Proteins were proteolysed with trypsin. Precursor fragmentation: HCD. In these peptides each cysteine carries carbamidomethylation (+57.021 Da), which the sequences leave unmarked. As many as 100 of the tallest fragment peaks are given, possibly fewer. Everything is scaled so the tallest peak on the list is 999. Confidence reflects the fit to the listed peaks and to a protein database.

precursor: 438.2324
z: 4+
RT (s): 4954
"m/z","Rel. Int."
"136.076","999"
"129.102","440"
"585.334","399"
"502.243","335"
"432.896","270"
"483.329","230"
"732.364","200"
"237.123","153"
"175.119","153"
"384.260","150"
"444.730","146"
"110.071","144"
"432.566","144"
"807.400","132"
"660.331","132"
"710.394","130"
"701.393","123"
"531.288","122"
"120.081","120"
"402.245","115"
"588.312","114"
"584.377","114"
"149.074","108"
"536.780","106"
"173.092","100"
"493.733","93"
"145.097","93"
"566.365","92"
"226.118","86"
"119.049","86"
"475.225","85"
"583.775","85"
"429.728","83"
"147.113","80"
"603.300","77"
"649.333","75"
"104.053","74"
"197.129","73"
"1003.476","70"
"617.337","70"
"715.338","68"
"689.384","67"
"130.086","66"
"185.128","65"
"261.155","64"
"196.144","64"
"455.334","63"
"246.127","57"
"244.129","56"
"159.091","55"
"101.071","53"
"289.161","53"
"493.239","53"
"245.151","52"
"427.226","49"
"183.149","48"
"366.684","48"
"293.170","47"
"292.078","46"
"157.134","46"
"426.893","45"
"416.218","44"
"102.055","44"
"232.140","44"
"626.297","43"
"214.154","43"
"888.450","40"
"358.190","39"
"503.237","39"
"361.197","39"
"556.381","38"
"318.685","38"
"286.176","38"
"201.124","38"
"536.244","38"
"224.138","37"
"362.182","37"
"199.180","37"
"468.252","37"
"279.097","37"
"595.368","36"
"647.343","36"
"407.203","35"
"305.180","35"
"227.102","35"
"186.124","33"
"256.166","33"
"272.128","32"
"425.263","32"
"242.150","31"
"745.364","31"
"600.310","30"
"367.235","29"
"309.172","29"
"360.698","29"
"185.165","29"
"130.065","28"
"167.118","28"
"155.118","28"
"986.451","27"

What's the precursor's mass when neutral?
1748.900 Da, which is the difference m/z − 1.00728 multiplied by 4.

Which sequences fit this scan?
KLAAVTYN(+0.98)GVDNNKNK, 99%

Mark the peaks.
147.113 y1; 261.155 y2; 617.337 y5; 309.172 y5++; 732.364 y6; 366.684 y6++; 416.218 y7++; 888.450 y8; 444.730 y8++; 1003.476 y9; 502.243 y9++; 583.775 y10++; 384.260 b4; 483.329 b5; 584.377 b6; 129.102 y1-H2O; 130.086 y1-NH3; 244.129 y2-NH3; 600.310 y5-NH3; 715.338 y6-NH3; 986.451 y9-NH3; 493.239 y9-H2O++; 493.733 y9-NH3++; 367.235 b4-NH3; 566.365 b6-H2O; 455.334 a5; 556.381 a6; 242.150 int. AAV; 256.166 int. LAA; 136.076 imm Y

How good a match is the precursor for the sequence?
Compared with the calculated m/z (438.2337), the error amounts to -3.0 ppm.